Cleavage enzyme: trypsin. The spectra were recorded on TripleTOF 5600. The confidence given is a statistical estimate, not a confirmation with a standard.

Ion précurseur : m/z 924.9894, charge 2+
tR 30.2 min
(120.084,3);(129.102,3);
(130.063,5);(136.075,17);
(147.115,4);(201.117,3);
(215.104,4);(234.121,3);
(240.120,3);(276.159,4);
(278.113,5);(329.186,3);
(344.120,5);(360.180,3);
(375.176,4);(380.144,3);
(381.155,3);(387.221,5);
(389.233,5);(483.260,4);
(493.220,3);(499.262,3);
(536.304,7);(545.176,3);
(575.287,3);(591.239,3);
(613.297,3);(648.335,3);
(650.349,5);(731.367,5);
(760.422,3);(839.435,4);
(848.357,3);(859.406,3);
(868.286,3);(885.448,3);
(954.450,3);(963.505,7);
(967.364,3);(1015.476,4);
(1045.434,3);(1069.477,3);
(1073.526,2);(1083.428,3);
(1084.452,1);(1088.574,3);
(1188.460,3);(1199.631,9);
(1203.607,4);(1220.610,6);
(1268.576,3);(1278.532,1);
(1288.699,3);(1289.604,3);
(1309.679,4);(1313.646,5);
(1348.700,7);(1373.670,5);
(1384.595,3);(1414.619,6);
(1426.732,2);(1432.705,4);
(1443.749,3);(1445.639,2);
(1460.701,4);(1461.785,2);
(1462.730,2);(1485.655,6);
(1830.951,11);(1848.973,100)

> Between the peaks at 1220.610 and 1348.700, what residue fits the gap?
The interval measures 128.090 and matches lysine (K), residue mass 128.095.

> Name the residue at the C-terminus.
Lysine, symbol K.

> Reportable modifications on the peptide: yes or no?
No modifications to list.

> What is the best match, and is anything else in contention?
ATSAGLKEQEAINFLEK
ID confidence: confident
Could also be: nothing close

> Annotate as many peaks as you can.
120.084 is immonium F, 129.102 is y1-H2O, 147.115 is y1, 276.159 is y2, 389.233 is y3, 483.260 is b6-H2O, 536.304 is y4, 648.335 is b13-H2O++, 650.349 is y5, 963.505 is y8, 1199.631 is b12, 1203.607 is y10-NH3, 1220.610 is y10, 1313.646 is b13, 1348.700 is y11, 1443.749 is y12-H2O, 1460.701 is b14, 1461.785 is y12

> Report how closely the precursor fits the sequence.
Compared with the calculated m/z (924.9887), the error amounts to +0.7 ppm.

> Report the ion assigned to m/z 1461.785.
The ion observed at m/z 1461.785 is y12. It represents the last 12 residues (LKEQEAINFLEK), charge 1+.

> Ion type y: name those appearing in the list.
y1, y2, y3, y4, y5, y8, y10, y11 and y12.